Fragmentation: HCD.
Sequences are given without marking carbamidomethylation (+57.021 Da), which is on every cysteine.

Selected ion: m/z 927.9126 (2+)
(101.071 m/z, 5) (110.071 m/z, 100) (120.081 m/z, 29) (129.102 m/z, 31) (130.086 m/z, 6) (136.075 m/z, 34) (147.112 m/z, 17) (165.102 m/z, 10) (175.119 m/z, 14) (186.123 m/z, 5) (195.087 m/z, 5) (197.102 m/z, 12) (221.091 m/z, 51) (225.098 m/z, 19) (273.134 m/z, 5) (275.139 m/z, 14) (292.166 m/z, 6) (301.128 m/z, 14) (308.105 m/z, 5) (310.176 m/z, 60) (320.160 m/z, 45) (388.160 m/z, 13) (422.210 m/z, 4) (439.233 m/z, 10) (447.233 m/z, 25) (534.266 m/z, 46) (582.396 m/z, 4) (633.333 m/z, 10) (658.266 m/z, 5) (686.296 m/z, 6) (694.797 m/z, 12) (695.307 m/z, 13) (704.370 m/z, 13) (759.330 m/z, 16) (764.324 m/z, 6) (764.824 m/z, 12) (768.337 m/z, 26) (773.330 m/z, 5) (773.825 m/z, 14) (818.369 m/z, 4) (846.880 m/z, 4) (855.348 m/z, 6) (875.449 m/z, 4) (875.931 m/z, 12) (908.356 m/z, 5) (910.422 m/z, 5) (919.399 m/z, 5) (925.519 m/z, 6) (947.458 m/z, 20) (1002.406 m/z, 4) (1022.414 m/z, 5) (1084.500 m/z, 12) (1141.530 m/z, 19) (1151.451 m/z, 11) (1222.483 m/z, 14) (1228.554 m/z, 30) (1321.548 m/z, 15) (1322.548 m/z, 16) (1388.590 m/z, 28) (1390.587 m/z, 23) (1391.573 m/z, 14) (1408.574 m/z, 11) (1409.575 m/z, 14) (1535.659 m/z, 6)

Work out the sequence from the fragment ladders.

The precursor m/z of 927.9126 at charge 2+ translates to a neutral mass of 1853.811 Da.

y series, read from the C-terminus, beginning at water plus a proton (19.018):
y1 147.112: +128.094 = K
y2 310.176: +163.064 = Y
y3 447.233: +137.057 = H
y4 534.266: +87.033 = S
y5 633.333: +99.067 = V
y6 704.370: +71.037 = A
y8 947.458: +243.088 = a gap, perhaps D + Q, or E + N, or G + W
y9 1084.500: +137.042 = H
y10 1141.530: +57.030 = G
y11 1228.554: +87.024 = S
y12 1388.590: +160.036 = C(+57.02)
y13 1535.659: +147.069 = F
MH+ exceeds the last y ion by 319.16, corresponding to a gap, perhaps R + Y

b ions: N-terminus first, starting mass one proton (1.007):
b2 221.091: +220.084 = a gap, perhaps G + Y
b3 320.160: +99.069 = V
b? 908.356: +588.196 = a stretch of undetermined residues
b? 1022.414: +114.058 = N
b? 1151.451: +129.037 = E
b? 1222.483: +71.032 = A
b? 1321.548: +99.065 = V
b? 1408.574: +87.026 = S
Last b ion to MH+ minus water: 428.23 = a stretch of undetermined residues

From these steps alone: (220.084 Da)VFCSGHNEAVSHYK.

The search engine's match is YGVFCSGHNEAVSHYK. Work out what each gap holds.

- YG: calculated 220.085, observed 220.084
Total: 1853.816 Da calculated, 1853.811 Da from the precursor.

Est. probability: 99%
Peak annotations: 110.071 = immonium H | 120.081 = immonium F | 129.102 = y1-H2O | 130.086 = y1-NH3 | 136.075 = immonium Y | 147.112 = y1 | 195.087 = GH internal | 197.102 = SH-CO internal | 221.091 = b2 | 225.098 = SH internal | 273.134 = HY-CO internal | 292.166 = a3 | 301.128 = HY internal | 308.105 = FC internal | 310.176 = y2 | 320.160 = b3 | 388.160 = SHY internal | 447.233 = y3 | 534.266 = y4 | 633.333 = y5 | 686.296 = y12-NH3++ | 694.797 = y12++ | 704.370 = y6 | 759.330 = y13-H2O++ | 764.324 = b14-H2O++ | 764.824 = b14-NH3++ | 768.337 = y13++ | 773.330 = b14++ | 908.356 = b8 | 919.399 = parent-NH3++ | 947.458 = y8 | 1022.414 = b9 | 1084.500 = y9 | 1141.530 = y10 | 1151.451 = b10 | 1222.483 = b11 | 1228.554 = y11 | 1321.548 = b12 | 1322.548 = b12 M+1 | 1388.590 = y12 | 1390.587 = b13-H2O | 1391.573 = b13-NH3 | 1408.574 = b13 | 1409.575 = b13 M+1 | 1535.659 = y13